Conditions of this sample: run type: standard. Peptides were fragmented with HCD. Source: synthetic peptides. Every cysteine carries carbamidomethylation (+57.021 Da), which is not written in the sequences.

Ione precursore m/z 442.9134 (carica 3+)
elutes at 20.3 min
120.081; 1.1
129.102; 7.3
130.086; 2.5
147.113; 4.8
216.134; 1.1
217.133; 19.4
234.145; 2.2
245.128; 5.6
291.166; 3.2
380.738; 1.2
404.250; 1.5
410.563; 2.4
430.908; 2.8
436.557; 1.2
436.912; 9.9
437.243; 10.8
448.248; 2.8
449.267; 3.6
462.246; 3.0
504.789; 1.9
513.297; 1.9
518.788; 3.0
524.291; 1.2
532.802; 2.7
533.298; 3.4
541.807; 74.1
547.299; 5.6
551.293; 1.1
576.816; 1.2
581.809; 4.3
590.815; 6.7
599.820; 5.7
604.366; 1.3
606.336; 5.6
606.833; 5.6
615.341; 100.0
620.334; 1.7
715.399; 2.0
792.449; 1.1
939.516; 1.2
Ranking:
1) PFGQHRSLLGSK: 0.99
Modifications: none
Chemical formula: C59H95N19O16
Calculated monoisotopic mass: 1325.7204 Da
Share of listed intensity explained: 93%
Bonds covered: 10 of 11
Observed mass: 1325.718 Da
Interpreted peaks: 147.113 = y1, 234.145 = y2, 291.166 = y3, 404.250 = y4, 604.366 = y6, 380.738 = y7++, 449.267 = y8++, 513.297 = y9++, 541.807 = y10++, 615.341 = y11++, 410.563 = y11+++, 245.128 = b2, 462.246 = b8++, 518.788 = b9++, 547.299 = b10++, 590.815 = b11++, 129.102 = y1-H2O, 130.086 = y1-NH3, 216.134 = y2-H2O, 532.802 = y10-H2O++, 533.298 = y10-NH3++, 606.336 = y11-H2O++, 606.833 = y11-NH3++, 581.809 = b11-H2O++, 217.133 = a2, 436.912 = precursor-H2O+++, 437.243 = precursor-NH3+++, 120.081 = Imm-F